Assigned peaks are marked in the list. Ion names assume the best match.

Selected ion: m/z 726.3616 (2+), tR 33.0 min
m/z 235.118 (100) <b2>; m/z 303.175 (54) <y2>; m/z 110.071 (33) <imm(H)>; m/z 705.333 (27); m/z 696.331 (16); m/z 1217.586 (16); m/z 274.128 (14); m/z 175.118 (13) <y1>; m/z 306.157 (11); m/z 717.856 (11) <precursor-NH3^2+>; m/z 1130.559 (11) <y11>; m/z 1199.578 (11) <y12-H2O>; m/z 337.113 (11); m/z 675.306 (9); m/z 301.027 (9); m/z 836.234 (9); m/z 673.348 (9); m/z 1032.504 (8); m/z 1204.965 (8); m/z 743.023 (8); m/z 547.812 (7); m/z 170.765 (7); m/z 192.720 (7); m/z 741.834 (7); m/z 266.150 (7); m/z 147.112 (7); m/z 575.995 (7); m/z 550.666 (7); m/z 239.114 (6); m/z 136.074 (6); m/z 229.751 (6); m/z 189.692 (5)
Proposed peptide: HPSVASAEGVVDQR
How sure: probable
Formula: C60H98N20O22; Mass error: -5.4 ppm; Cleavages seen: 4 of 13; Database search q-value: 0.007; Species: Nitrospira moscoviensis; Residues the ladder does not order: H1-P2, V4-D12

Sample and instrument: Origin (species): Nitrospira moscoviensis. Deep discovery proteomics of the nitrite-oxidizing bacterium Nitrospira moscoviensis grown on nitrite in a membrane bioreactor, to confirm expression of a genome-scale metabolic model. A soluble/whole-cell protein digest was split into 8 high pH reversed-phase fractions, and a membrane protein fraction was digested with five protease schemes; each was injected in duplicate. Sample conditions: run type: fraction series; strain: M-1; genome: NZ_CP011801.1; material: cells; medium: NOB mineral salts medium with nitrite; setting: membrane bioreactor, steady state; extract: soluble protein fraction, high pH reversed-phase fractionated; fraction: high pH fraction 2. The proteins were cleaved with trypsin. Data acquired on Q Exactive.